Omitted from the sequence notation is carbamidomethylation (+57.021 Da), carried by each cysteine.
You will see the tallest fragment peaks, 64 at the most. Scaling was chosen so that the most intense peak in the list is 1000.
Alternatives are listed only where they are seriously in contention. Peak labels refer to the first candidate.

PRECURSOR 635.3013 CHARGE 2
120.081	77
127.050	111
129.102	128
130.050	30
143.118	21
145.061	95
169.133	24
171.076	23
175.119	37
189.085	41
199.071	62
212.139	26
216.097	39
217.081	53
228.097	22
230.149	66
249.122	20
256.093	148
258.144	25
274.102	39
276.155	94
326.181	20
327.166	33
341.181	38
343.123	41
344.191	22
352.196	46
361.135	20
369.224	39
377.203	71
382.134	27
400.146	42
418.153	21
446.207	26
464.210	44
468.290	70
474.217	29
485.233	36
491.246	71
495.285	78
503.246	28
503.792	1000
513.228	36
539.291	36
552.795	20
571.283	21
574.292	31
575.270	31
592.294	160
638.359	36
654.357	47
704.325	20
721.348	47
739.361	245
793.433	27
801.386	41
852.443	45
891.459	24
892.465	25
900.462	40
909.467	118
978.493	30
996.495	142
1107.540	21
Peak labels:
276.16 → y2 +KE
377.20 → y3 +T
491.25 → y4 +N
592.29 → y5 +T
739.36 → y6 +F
852.44 → y7 +I
909.47 → y8 +G
996.50 → y9 +S
145.06 → b2 +GS
274.10 → b3 +E
361.14 → b4 +S
418.15 → b5 +G
130.05 → y1-H2O
258.14 → y2-H2O
474.22 → y4-NH3
575.27 → y5-NH3
721.35 → y6-H2O
891.46 → y8-H2O
978.49 → y9-H2O
1107.54 → y10-H2O
127.05 → b2-H2O
256.09 → b3-H2O
343.12 → b4-H2O
400.15 → b5-H2O
513.23 → b6-H2O
189.09 → int(SE-CO)
199.07 → int(SE-H2O)
212.14 → int(TK-H2O)
216.10 → int(TN)
217.08 → int(SE)
230.15 → int(TK)
249.12 → int(FT)
326.18 → int(NTK-H2O)
344.19 → int(NTK)
120.08 → immonium F
892.47 → y8-H2O M+1
ID: GSESGIFTNTKE
Certainty: high, 99%
Other possibilities: nothing close
Monoisotopic mass: 1268.5885 Da; Precursor error: -0.3 ppm; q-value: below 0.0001; Observed mass: 1268.588 Da; Peptide ends: one end was not made by the enzyme; Order taken from the database: G1-S2, K11-E12

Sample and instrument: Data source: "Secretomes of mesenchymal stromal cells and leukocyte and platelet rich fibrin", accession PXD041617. The sample was sourced from Homo sapiens. Recorded for this sample: material: L-PRF conditioned medium; extract: conditioned medium, 3 kDa ultrafiltration. Protease: trypsin. The mass spectrometer used was LTQ Orbitrap Elite, with HCD as the fragmentation method.